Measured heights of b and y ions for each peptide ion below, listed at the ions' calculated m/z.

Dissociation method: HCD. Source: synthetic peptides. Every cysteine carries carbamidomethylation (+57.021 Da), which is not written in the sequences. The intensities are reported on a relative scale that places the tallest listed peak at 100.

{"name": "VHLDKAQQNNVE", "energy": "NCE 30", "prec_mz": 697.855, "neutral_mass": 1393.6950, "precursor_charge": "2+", "mass": [148.060, 237.135, 247.129, 350.219, 361.172, 460.751, 465.246, 517.773, 574.794, 624.328, 648.321, 664.378, 792.436, 920.495, 930.464, 1034.538, 1045.491, 1148.581, 1158.575], "relInt": [8, 100, 9, 26, 4, 5, 10, 8, 66, 33, 26, 10, 12, 13, 4, 11, 12, 8, 32], "ion": ["y1", "b2", "y2", "b3", "y3", "b8²⁺", "b4", "b9²⁺", "b10²⁺", "b11²⁺", "y11²⁺", "b6", "b7", "b8", "y8", "b9", "y9", "b10", "y10"]}

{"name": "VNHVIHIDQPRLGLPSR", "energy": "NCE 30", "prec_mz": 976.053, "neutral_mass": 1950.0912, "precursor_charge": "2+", "mass": [175.119, 351.178, 359.204, 450.246, 512.307, 529.309, 563.330, 642.393, 694.891, 700.389, 751.434, 800.968, 813.473, 869.497, 895.547, 926.519, 928.500, 1023.606, 1056.558, 1138.633, 1388.776, 1501.860], "relInt": [15, 28, 10, 28, 4, 4, 17, 7, 7, 17, 10, 6, 10, 15, 6, 3, 92, 100, 10, 4, 4, 4], "ion": ["y1", "b3", "y3", "b4", "y9²⁺", "y5", "b5", "y6", "y12²⁺", "b6", "y13²⁺", "y14²⁺", "b7", "y15²⁺", "y8", "y16²⁺", "b8", "y9", "b9", "y10", "y12", "y13"]}

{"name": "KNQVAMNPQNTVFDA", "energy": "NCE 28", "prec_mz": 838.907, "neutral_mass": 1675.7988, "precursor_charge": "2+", "mass": [205.082, 352.150, 371.204, 470.272, 506.256, 541.309, 563.277, 613.801, 663.335, 672.350, 736.869, 786.393, 891.421, 1005.464, 1011.504, 1125.547, 1226.595, 1325.663], "relInt": [18, 59, 13, 41, 13, 24, 14, 77, 8, 64, 12, 100, 52, 13, 28, 16, 18, 34], "ion": ["y2", "y3", "b3", "b4", "b9²⁺", "b5", "b10²⁺", "b11²⁺", "b12²⁺", "b6", "b13²⁺", "b7", "y8", "y9", "b9", "b10", "b11", "b12"]}

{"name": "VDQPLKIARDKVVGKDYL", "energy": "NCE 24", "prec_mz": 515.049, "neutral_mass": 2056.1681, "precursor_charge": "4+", "mass": [132.102, 215.103, 455.273, 488.296, 572.345, 595.309, 615.031, 632.872, 642.698, 653.374], "relInt": [22, 11, 6, 6, 50, 6, 17, 11, 11, 100], "ion": ["y1", "b2", "b12³⁺", "b13³⁺", "y15³⁺", "y5", "y16³⁺", "b11²⁺", "b17³⁺", "y17³⁺"]}

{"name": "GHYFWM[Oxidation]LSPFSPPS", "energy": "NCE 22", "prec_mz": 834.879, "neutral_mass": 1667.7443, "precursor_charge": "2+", "mass": [203.103, 300.155, 387.187, 505.219, 631.309, 685.305, 691.299, 718.341, 733.832, 782.358, 838.334, 951.418, 1038.450, 1282.571, 1369.603], "relInt": [5, 100, 13, 2, 15, 2, 2, 5, 6, 2, 3, 7, 16, 7, 30], "ion": ["y2", "y3", "y4", "b4", "y6", "b11²⁺", "b5", "y7", "b12²⁺", "b13²⁺", "b6", "b7", "b8", "b10", "b11"]}

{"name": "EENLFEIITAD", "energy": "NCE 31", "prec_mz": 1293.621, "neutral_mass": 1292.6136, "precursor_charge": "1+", "mass": [259.092, 306.130, 373.135, 486.219, 633.288, 762.330, 875.415, 988.499], "relInt": [31, 8, 100, 90, 62, 100, 51, 11], "ion": ["b2", "y3", "b3", "b4", "b5", "b6", "b7", "b8"]}